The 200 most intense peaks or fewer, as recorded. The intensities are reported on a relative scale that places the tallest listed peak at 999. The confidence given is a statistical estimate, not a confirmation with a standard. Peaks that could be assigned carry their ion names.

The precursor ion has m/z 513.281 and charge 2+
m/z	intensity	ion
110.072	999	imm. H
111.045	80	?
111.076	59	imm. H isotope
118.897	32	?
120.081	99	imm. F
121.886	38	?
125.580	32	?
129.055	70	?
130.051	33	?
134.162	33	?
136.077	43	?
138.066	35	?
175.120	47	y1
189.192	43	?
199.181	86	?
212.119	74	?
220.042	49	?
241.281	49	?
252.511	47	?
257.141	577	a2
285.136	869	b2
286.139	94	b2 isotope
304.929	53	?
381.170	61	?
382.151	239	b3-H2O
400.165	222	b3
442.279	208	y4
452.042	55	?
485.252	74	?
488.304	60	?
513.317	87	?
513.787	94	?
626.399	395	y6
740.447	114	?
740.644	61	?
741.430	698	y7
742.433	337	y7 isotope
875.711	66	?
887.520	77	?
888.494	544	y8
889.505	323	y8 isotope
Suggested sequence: HFN[Deamidated]LAPLGR (prob. 0.99)
Formula: C47H72N14O12
Theoretical neutral mass: 1024.5454 Da
Bonds covered: 5 of 8
Observed mass: 1024.547 Da

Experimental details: The sample under study is from Homo sapiens. Digestion enzyme: trypsin. Peptides were fragmented with HCD.